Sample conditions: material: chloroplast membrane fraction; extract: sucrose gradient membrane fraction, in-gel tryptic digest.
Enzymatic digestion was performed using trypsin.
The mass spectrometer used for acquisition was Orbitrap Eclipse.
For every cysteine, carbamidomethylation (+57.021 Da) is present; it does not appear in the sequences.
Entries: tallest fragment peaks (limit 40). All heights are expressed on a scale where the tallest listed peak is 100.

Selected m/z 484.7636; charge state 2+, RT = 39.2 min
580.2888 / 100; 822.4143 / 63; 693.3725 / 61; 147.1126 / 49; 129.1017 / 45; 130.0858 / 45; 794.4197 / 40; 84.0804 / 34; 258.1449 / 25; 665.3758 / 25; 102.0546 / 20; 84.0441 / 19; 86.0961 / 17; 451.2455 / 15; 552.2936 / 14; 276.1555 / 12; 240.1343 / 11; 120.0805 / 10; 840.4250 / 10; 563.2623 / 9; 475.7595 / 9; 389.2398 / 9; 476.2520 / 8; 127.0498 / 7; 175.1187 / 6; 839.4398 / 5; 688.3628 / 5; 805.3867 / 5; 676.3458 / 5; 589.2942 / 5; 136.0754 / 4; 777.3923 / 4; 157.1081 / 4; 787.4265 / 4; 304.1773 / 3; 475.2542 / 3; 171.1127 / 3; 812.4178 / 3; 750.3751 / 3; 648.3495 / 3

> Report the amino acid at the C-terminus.
Lysine [K].

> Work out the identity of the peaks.
y1 at 147.1126, y2 at 276.1555, y3 at 389.2398, y6 at 812.4178, b2 at 304.1773, b3 at 451.2455, b4 at 580.2888, b5 at 693.3725, b6 at 822.4143, y1-H2O at 129.1017, y1-NH3 at 130.0858, y2-H2O at 258.1449, b4-NH3 at 563.2623, b5-NH3 at 676.3458, b6-NH3 at 805.3867, a4 at 552.2936, a5 at 665.3758, a6 at 794.4197, prec-H2O++ at 475.7595, prec-NH3++ at 476.2520, E-H2O immonium at 84.0441, K-NH3 immonium at 84.0804, L/I immonium at 86.0961, E immonium at 102.0546, F immonium at 120.0805

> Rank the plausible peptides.
RFFELEK
Match confidence: 0.99

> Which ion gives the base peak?
m/z 580.2888 is b4: the first 4 residues (RFFE), charge 1+.

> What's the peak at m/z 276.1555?
What appears at m/z 276.1555 is y2, namely the last 2 residues (EK), charge 1+.

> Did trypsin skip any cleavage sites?
1, after R1.